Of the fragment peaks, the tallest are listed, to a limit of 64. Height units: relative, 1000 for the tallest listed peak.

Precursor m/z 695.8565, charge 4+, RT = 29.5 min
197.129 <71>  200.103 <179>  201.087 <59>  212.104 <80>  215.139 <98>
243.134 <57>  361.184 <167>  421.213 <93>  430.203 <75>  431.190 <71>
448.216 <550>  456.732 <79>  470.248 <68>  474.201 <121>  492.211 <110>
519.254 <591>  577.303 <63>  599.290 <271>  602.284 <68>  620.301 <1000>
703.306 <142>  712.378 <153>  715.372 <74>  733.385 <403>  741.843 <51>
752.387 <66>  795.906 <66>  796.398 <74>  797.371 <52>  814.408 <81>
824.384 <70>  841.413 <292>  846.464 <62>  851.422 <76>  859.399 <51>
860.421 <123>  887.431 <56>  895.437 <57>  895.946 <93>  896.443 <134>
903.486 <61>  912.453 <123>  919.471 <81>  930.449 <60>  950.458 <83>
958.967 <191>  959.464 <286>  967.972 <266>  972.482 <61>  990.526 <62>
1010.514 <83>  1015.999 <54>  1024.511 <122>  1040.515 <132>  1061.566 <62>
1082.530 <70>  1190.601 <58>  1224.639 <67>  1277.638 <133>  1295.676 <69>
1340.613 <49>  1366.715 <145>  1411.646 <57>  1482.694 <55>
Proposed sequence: QRNAELEAQLAAAHSEASGLLTASGER
How sure: near certain, 98%
Molecular formula: C114H190N38O43 | Calculated monoisotopic mass: 2779.3849 Da | Precursor error: +4.3 ppm | Share of listed intensity explained: 86% | Backbone bonds with an ion: 21 of 26 | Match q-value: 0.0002 | Protein's organism: Nitrospira moscoviensis | Order not shown by the fragments: Q1-A4, G25-R27
Labelled peaks: LT-H2O internal = 197.129, AQ internal = 200.103, AE internal = 201.087, LT internal = 215.139, EL internal = 243.134, y3 = 361.184, b7^2 = 421.213, y4-H2O = 430.203, y4-NH3 = 431.190, y4 = 448.216, b8^2 = 456.732, b4 = 470.248, y5 = 519.254, b10^2 = 577.303, b5 = 599.290, y6-H2O = 602.284, y6 = 620.301, b6 = 712.378, y7-H2O = 715.372, y7 = 733.385, b14^2 = 752.387, b15^2 = 795.906, y17^2 = 814.408, b7-NH3 = 824.384, b7 = 841.413, y8 = 846.464, b16-H2O^2 = 851.422, b16^2 = 860.421, b17-NH3^2 = 887.431, b8-NH3 = 895.437, b17^2 = 895.946, b17^2 13C = 896.443, y9 = 903.486, b8 = 912.453, b18-H2O^2 = 930.449, b19-H2O^2 = 958.967, b19-NH3^2 = 959.464, b19^2 = 967.972, y10 = 990.526, b20-NH3^2 = 1015.999, b20^2 = 1024.511, b9 = 1040.515, y11 = 1061.566, y12 = 1190.601, b11 = 1224.639, y13 = 1277.638, b12 = 1295.676, b13 = 1366.715

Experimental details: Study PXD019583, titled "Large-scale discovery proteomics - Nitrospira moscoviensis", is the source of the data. The sample is from Nitrospira moscoviensis. Deep discovery proteomics of the nitrite-oxidizing bacterium Nitrospira moscoviensis grown on nitrite in a membrane bioreactor, to confirm expression of a genome-scale metabolic model. A soluble/whole-cell protein digest was split into 8 high pH reversed-phase fractions, and a membrane protein fraction was digested with five protease schemes; each was injected in duplicate. Conditions of this sample: strain: M-1; genome: NZ_CP011801.1; material: cells; medium: NOB mineral salts medium with nitrite; setting: membrane bioreactor, steady state; extract: membrane protein fraction (DDM solubilised). Digestion of the proteins employed trypsin. Recorded on Q Exactive.